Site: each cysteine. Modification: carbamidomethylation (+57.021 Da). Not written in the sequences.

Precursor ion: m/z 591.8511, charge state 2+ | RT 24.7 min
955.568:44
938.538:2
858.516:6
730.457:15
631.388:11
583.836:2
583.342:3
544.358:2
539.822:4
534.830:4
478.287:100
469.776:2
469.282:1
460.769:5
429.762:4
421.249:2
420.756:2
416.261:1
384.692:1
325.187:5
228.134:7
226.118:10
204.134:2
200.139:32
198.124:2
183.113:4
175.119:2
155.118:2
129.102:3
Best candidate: NLPQVSKQLR, 99%
PTMs: none | Formula: C51H91N17O15 | Monoisotopic mass: 1181.6881 Da | Explained intensity: 92% | Backbone bonds with an ion: 8 of 9 | Neutral mass: 1181.688 Da
Fragment assignments:
955.568:44 = y8
938.538:2 = y8-NH3
858.516:6 = y7
730.457:15 = y6
631.388:11 = y5
583.836:2 = ?
583.342:3 = p-NH3²⁺
544.358:2 = y4
539.822:4 = ?
534.830:4 = y9²⁺
478.287:100 = y8²⁺
469.776:2 = y8-NH3²⁺
469.282:1 = y8-H2O²⁺
460.769:5 = ?
429.762:4 = y7²⁺
421.249:2 = y7-NH3²⁺
420.756:2 = y7-H2O²⁺
416.261:1 = y3
384.692:1 = ?
325.187:5 = b3
228.134:7 = b2
226.118:10 = internal PQ
204.134:2 = ?
200.139:32 = a2
198.124:2 = internal PQ-CO
183.113:4 = ?
175.119:2 = y1
155.118:2 = ?
129.102:3 = ?

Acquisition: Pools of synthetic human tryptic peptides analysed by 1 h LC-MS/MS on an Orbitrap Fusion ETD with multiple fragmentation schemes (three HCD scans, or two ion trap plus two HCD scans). Recorded for this sample: run type: standard. Fragmentation: HCD. Origin: chemical peptide synthesis.